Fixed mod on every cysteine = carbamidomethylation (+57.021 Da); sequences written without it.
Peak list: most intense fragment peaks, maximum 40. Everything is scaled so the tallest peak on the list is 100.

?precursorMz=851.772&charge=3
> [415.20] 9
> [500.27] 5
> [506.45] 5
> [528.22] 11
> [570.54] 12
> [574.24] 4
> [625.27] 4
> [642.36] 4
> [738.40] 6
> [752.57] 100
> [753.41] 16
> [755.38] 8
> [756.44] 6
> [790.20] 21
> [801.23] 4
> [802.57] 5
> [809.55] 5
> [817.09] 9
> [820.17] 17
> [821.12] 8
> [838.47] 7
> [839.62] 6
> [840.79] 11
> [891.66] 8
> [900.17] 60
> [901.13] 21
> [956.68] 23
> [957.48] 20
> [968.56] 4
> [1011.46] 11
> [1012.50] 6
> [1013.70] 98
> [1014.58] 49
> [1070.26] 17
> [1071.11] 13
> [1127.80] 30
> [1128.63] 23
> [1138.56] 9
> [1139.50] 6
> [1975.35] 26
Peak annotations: b4 415.20, a5 500.27, y9^2 506.45, b5 528.22, y10^2 570.54, b6-NH3 625.27, b6 642.36, b7-NH3 738.40, b7 755.38, y21^3 790.20, y7 801.23, y15^2 820.17, y16^2 900.17, y17^2 956.68, y9 or b9-H2O 1011.46, y18^2 1013.70, y19^2 1070.26, y20^2 1127.80, b21-NH3^2 or b21-H2O^2 1138.56
Top hit: ADIDINLCNNDGVKPIDIALQNK (confidence 90%)
Modifications: only the fixed ones
Chemical formula: C108H181N31O38S
Theoretical neutral mass: 2552.2905 Da
Intensity explained: 50%
Backbone bonds with an ion: 10 of 22
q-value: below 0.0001
From protein: Ankyrin-1 (CGI_10010049, K1QJK8)
Protein's organism: Magallana gigas
Measured neutral mass: 2552.294 Da
Order taken from the database: A1-D2, N9-V13, P15-I16, D17-K23

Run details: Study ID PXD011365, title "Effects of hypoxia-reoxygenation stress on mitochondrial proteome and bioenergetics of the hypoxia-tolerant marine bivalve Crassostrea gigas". Origin (species): Magallana gigas. Conditions of this sample: material: gill mitochondria; extract: phosphoprotein-enriched mitochondrial proteins. enzyme=trypsin. Fragment tolerance: 0.5 m/z.